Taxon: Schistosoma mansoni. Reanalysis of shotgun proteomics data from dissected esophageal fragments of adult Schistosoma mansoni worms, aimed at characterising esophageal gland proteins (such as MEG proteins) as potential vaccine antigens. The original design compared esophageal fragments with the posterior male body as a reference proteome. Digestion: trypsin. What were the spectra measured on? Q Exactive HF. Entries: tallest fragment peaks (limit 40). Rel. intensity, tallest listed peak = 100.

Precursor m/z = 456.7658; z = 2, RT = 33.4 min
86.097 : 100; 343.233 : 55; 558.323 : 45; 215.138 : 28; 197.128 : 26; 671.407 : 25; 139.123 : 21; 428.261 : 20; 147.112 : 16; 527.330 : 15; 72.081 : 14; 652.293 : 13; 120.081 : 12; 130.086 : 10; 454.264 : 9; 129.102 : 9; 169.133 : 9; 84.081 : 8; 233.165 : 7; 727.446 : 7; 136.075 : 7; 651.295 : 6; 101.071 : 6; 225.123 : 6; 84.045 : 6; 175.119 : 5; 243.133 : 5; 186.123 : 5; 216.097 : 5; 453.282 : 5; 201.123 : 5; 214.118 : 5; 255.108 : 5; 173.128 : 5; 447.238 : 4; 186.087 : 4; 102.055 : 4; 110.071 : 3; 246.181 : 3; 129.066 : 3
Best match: ANSIVPVGR
Chance of being right: 99%
Modified residues: none; Chemical formula: C39H69N13O12; Theoretical neutral mass: 911.5189 Da; Observed mass: 911.517 Da; Order taken from the database: A1-N2, S3-I4, P6-G8
Ions assigned: 72.08 (Imm-V), 86.10 (Imm-L/I), 175.12 (y1), 186.09 (b2), 255.11 (b3-H2O), 428.26 (y4), 527.33 (y5), 727.45 (y7)